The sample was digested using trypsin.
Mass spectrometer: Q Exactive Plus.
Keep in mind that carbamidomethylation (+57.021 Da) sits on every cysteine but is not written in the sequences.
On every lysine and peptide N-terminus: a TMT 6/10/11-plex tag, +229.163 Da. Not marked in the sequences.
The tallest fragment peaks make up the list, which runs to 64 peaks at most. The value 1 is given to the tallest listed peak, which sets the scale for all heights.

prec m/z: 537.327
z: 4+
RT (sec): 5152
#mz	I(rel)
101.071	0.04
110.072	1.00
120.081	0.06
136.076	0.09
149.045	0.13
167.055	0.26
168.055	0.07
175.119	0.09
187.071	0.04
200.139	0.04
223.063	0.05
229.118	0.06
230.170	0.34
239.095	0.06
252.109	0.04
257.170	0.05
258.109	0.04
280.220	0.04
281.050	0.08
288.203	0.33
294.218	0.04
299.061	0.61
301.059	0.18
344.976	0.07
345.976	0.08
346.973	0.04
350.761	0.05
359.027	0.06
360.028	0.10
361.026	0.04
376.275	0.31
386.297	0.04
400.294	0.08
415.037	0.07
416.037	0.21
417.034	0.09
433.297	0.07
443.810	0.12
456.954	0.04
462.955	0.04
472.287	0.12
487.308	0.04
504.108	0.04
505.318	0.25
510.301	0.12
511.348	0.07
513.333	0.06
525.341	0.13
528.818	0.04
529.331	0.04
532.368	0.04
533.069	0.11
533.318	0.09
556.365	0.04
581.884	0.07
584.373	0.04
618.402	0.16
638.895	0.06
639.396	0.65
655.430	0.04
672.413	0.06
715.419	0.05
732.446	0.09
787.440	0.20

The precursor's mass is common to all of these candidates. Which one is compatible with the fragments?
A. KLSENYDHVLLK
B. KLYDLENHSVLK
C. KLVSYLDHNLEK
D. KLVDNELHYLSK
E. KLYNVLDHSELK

Choice C (KLVSYLDHNLEK). The matched b and y ions number 3 for A, 3 for B, 13 for C, 4 for D and 5 for E.

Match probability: 0.99
Peak annotations: Imm-H at 110.072, Imm-Y at 136.076, int(LD) at 229.118, cleaved tag at 230.170, int(HN) at 252.109, b1²⁺ at 294.218, b2²⁺ at 350.761, y1 at 376.275, b3²⁺ at 400.294, b4²⁺ at 443.810, b8³⁺ at 472.287, y2-H2O at 487.308, y2 at 505.318, b9³⁺ at 510.301, b5²⁺ at 525.341, precursor-NH3⁴⁺ at 533.069, precursor-NH3⁴⁺ iso1 at 533.318, b6²⁺ at 581.884, y3 at 618.402, b7²⁺ at 639.396, y4-NH3 at 715.419, y4 at 732.446